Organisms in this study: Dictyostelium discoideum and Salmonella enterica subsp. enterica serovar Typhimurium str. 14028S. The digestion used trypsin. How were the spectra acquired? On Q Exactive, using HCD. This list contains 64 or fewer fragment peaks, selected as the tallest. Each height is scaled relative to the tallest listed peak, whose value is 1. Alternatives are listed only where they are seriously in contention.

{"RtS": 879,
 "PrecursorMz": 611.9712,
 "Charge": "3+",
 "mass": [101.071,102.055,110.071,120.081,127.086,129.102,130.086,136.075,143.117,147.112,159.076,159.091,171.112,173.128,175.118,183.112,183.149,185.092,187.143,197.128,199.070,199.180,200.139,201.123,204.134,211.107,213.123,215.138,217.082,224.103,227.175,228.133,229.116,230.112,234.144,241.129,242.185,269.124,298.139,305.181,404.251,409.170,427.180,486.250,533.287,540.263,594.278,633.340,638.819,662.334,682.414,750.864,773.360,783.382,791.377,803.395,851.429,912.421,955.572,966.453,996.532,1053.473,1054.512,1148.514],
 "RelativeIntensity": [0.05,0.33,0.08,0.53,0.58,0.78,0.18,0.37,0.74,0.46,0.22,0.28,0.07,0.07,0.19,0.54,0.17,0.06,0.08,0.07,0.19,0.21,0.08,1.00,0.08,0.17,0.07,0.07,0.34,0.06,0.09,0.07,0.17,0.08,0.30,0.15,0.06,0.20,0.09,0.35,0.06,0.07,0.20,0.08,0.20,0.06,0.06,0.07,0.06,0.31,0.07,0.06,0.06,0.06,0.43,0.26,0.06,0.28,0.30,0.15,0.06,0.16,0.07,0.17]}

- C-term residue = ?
  The residue is lysine (K).

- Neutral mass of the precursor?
  Neutral mass: 1832.892 Da; formula: (m/z − 1.00728) × 3.

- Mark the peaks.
  147.112: y1 +K, 234.144: y2 +S, 305.181: y3 +A, 404.251: y4 +V, 533.287: y5 +E, 662.334: y6 +E, 791.377: y7 +E, 1148.514: y10 +DQ(deam)I, 638.819: y11++ +K, 803.395: y14++ +SEL, 229.116: b2 +EV, 129.102: y1-H2O, 130.086: y1-NH3, 773.360: y7-H2O, 750.864: y13-H2O++, 211.107: b2-H2O, 298.139: b3-H2O, 427.180: b4-H2O, 540.263: b5-H2O, 783.382: b7-H2O, 912.421: b8-H2O, 102.055: a1, 201.123: a2, 143.117: int. VA-CO, 159.076: int. AS, 171.112: int. VA, 199.070: int. SE-H2O, 217.082: int. SE, 242.185: int. LK

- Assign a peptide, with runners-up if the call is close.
  - EVSELKDQ(deam)IEEEVASK (confidence 98%)

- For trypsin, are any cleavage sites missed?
  Missed cleavage count: 1; located after K6.

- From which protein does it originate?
  Myosin-2 heavy chain (mhcA, P08799, Dictyostelium discoideum), residues 1319 to 1334.

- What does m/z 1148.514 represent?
  m/z 1148.514 is identified as y10, representing the last 10 residues (DQIEEEVASK), charge 1+.

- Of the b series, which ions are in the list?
  b2.